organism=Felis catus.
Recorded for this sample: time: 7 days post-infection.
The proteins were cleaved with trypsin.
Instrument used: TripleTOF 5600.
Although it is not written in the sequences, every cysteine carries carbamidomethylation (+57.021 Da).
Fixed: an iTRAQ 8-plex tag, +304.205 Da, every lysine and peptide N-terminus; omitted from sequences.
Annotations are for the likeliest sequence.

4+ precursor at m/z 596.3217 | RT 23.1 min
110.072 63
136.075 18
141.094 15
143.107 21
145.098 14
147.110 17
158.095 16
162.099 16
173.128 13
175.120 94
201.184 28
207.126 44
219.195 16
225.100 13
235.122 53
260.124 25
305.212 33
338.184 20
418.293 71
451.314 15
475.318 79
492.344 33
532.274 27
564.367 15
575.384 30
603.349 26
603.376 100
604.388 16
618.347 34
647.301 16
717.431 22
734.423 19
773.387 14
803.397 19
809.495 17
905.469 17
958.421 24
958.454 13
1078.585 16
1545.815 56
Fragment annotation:
ion	m/z
imm H	110.072
y(1)-NH3	158.095
y(1)	175.120
int. HS	225.100
int. SAT	260.124
intact tag	305.212
b(1)	418.293
b(2)	475.318
y(4)	532.274
a(3)	575.384
b(3)	603.376
y(5)	647.301
y(14) 2+	773.387
y(6)	803.397
y(8)-NH3	958.421
b(8)-H2O	1078.585
y(14)	1545.815
Peptide candidates: {"LGQPHSATVVIGDRDELDR": "90%"}
Theoretical neutral mass: 2381.2606 Da; Precursor error: -1.2 ppm; Backbone bonds with an ion: 8 of 18; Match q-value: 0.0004; Organism: Felis catus; Observed mass: 2381.258 Da